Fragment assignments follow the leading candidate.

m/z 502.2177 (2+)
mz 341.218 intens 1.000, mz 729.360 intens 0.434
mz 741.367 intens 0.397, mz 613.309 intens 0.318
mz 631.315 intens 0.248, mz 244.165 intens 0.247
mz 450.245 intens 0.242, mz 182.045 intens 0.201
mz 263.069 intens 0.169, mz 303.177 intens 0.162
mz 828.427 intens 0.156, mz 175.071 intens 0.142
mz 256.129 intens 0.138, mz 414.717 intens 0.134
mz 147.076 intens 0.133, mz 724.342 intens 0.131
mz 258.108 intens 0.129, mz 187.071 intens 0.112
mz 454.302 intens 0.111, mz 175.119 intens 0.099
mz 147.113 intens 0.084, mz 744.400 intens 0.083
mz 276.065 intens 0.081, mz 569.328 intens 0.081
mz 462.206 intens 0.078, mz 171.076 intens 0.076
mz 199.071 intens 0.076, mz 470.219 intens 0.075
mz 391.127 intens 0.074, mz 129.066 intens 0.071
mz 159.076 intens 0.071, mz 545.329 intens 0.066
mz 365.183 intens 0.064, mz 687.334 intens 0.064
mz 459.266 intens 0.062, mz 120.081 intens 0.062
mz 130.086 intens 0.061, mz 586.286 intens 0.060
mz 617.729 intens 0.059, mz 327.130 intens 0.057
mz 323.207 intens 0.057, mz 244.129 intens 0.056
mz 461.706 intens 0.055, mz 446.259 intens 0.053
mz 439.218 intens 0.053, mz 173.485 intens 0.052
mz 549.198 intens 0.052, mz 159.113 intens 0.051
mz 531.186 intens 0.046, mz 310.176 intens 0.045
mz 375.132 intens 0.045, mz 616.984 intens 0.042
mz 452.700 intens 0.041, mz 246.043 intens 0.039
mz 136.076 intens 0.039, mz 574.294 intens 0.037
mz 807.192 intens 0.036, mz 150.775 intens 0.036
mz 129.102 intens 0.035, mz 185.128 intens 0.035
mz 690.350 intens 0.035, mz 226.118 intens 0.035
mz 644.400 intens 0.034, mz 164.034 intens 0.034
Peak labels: 175.119 y1, 303.177 y3, 450.245 y4, 613.309 y5, 741.367 y6, 263.069 b2, 391.127 b3, 724.342 y6-NH3, 199.071 b2-CH4SO, 327.130 b3-CH4SO, 470.219 precursor-CH4SO++, 120.081 imm(F), 136.076 imm(Y)
Best match: DM(+15.99)QYFGAR
Confidence in the match: 0.99
PTMs: oxidation on M2
Calculated monoisotopic mass: 1002.4229 Da
Precursor mass error: -2.1 ppm
Matched intensity: 27%
Bond coverage: 5 of 7
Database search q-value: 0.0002
Measured neutral mass: 1002.421 Da

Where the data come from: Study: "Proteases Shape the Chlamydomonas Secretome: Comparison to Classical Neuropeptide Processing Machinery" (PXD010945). Taxonomy: Chlamydomonas reinhardtii. Sample details: material: soluble secretome of mating gametes; extract: SDS-PAGE gel slice, tryptic digest. Protease used: trypsin. Instrument = Orbitrap Fusion.